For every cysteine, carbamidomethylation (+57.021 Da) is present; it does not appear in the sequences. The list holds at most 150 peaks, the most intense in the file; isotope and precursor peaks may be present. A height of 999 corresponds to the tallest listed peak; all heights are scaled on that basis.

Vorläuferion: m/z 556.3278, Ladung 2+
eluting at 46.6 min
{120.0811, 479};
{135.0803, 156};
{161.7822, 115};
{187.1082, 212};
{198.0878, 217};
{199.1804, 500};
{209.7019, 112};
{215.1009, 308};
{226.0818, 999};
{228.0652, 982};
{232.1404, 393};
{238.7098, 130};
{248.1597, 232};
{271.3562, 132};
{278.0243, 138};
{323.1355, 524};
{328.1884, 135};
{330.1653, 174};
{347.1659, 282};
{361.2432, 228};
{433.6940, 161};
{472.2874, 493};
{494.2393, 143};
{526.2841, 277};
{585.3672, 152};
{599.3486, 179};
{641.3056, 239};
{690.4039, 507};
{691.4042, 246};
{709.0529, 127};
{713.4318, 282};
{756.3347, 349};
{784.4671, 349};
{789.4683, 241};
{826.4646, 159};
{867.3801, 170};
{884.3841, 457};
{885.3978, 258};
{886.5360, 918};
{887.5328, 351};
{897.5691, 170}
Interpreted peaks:
472.2874,y4
585.3672,y5
713.4318,y6
784.4671,y7
897.5691,y8
215.1009,b2
328.1884,b3
187.1082,a2
Proposed peptide: DVLAQLPSLR
ID confidence: 99%
Mods: none
Molecular formula: C49H86N14O15
Error: +1.2 ppm
Intensity explained: 17%

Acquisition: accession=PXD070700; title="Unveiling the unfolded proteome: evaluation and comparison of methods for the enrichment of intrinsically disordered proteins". In terms of species, the sample is from Homo sapiens. The sample: strain: MDA-MB-231; material: cells; health: breast adenocarcinoma; medium: DMEM with 10% fetal bovine serum; extract: perchloric acid extraction (5%). Protease for the digest: trypsin. Mass spectrometer Orbitrap Exploris 240, fragmentation HCD.